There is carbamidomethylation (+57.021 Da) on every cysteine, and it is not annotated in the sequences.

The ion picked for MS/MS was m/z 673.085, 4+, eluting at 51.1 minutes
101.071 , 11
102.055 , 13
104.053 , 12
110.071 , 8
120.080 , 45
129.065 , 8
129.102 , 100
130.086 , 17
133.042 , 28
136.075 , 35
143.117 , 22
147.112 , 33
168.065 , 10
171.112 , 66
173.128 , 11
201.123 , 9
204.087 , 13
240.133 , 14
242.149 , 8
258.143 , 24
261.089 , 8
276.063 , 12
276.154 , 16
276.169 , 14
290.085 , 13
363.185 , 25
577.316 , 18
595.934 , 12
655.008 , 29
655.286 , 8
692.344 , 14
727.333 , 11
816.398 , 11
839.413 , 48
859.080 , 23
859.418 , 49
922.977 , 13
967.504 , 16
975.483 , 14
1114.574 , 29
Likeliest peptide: LGACDNTLKELMEVFKFDTISEK as its M+1 isotope (80%) / LGACDN(deam)TLKELMEVFKFDTISEK (5%)
Protein's organism: Equus caballus | Precursor neutral mass: 2688.311 Da (M+1 peak)
Interpreted peaks under the best match:
101.071 , 11 = internal GA-CO
102.055 , 13 = immonium E
104.053 , 12 = immonium M
110.071 , 8 = ?
120.080 , 45 = immonium F
129.065 , 8 = internal GA
129.102 , 100 = y1-H2O
130.086 , 17 = y1-NH3
133.042 , 28 = immonium C(cam)
136.075 , 35 = ?
143.117 , 22 = a2
147.112 , 33 = y1
168.065 , 10 = ?
171.112 , 66 = b2
173.128 , 11 = internal IS-CO
201.123 , 9 = internal IS
204.087 , 13 = ?
240.133 , 14 = ?
242.149 , 8 = b3
258.143 , 24 = y2-H2O
261.089 , 8 = internal ME
276.063 , 12 = internal CD
276.154 , 16 = y2
276.169 , 14 = internal FK
290.085 , 13 = ?
363.185 , 25 = y3
577.316 , 18 = y5
595.934 , 12 = ?
655.008 , 29 = ?
655.286 , 8 = ?
692.344 , 14 = y6
727.333 , 11 = ?
816.398 , 11 = y20^3
839.413 , 48 = y7
859.080 , 23 = y22^3
859.418 , 49 = y22^3 iso1
922.977 , 13 = ?
967.504 , 16 = y8
975.483 , 14 = ?
1114.574 , 29 = y9

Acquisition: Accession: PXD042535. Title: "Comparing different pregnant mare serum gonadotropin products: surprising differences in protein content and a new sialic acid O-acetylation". Sample: Equus caballus. Conditions of this sample: material: pregnant mare serum gonadotropin product; product: company A. The protease here was trypsin. Mass spectrometer used: Q Exactive.